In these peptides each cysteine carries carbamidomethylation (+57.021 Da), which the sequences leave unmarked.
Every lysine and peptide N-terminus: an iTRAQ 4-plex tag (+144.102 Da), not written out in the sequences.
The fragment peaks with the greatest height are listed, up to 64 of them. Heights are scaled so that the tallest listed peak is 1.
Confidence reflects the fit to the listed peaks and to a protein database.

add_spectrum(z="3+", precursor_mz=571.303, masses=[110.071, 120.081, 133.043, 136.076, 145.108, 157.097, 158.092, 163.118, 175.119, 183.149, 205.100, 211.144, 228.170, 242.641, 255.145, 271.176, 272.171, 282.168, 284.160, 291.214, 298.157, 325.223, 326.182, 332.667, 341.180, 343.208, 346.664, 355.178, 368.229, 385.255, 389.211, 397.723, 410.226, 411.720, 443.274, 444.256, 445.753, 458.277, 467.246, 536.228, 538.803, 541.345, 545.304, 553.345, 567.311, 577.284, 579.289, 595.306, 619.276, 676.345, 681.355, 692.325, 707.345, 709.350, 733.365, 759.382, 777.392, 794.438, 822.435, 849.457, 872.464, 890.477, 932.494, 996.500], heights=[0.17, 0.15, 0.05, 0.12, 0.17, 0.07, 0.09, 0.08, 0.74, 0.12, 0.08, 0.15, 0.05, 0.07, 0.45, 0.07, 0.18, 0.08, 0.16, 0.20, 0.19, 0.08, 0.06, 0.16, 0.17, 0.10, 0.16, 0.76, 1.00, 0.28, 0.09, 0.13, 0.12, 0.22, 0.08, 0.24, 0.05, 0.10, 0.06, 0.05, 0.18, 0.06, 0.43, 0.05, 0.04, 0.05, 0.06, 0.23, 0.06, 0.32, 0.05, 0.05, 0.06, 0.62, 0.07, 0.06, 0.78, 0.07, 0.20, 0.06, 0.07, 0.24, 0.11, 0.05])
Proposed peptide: HQGQNLLTMTTAPR (confidence 99%)
Chemical formula: C69[13C]3H122N23[15N]O22S; Calculated monoisotopic mass: 1710.8957 Da; Matched intensity: 61%; Cleavages seen: 13 of 13; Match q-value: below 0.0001; From protein: Amine oxidase [copper-containing] 3 (Aoc3, O70423); Protein's organism: Mus musculus; Measured neutral mass: 1710.887 Da; Order not fixed by the main ion series: none
Fragment ions: 777.392 [y7], 355.178 [b5++], 175.119 [y1], 709.350 [b5], 255.145 [y2-NH3], 545.304 [y5], 676.345 [y6], 890.477 [y8], 444.256 [y4], 595.306 [b4], 411.720 [b6++], 822.435 [b6], 298.157 [b4++], 272.171 [y2], 110.071 [immonium H], 145.108 [cleaved tag], 346.664 [b5-NH3++], 410.226 [b2], 343.208 [y3], 158.092 [y1-NH3], 282.168 [b1], 794.438 [a6], 872.464 [y8-H2O], 326.182 [y3-NH3], 467.246 [b3], 759.382 [y7-H2O], 692.325 [b5-NH3], 681.355 [a5], 567.311 [a4]

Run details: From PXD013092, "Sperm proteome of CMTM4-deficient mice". Sample: Mus musculus. The sample: material: sperm; itraq mix: Cmtm4 knockout and wild type. Proteolysis: trypsin. Instrument used: Q Exactive.